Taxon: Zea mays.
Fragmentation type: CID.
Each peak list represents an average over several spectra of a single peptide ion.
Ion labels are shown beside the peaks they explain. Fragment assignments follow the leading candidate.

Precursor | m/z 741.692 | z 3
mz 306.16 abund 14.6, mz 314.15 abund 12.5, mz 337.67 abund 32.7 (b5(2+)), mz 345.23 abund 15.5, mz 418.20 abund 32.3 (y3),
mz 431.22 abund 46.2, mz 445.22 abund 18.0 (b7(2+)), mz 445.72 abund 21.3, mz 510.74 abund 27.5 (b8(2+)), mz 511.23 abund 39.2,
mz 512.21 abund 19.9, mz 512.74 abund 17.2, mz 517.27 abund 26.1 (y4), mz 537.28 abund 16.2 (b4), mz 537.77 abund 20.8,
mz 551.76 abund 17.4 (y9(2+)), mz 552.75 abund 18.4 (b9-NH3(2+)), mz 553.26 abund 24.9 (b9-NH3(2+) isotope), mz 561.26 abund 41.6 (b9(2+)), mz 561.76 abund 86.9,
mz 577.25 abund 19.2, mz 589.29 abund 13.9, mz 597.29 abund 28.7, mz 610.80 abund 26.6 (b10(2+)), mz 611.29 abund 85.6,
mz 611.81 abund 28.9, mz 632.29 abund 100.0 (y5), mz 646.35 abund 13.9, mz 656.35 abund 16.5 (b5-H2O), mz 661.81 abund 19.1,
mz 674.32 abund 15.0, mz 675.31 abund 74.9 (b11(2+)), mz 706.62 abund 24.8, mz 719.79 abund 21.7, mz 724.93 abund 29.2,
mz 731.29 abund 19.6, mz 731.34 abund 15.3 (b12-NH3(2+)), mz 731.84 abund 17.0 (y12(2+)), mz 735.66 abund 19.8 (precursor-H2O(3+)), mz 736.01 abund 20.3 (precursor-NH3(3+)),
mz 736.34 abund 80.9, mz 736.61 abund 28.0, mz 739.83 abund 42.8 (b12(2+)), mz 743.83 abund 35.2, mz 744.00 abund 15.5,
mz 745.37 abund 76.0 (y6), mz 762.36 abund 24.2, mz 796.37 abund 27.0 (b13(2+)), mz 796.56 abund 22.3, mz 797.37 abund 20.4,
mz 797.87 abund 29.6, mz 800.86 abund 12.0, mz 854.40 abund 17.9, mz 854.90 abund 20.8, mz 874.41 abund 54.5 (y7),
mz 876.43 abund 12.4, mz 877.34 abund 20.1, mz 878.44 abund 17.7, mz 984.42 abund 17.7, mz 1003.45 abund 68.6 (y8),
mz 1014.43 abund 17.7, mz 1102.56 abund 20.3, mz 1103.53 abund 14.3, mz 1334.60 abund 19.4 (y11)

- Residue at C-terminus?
  Arginine, i.e. R.

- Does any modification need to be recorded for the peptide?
  No modifications to list.

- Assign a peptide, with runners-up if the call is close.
  RPPWHSQMTVEELDVNER (very high, 99%)

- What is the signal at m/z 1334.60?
  The peak at m/z 1334.60 is the ion y11, which here means the last 11 residues (MTVEELDVNER), charge 1+.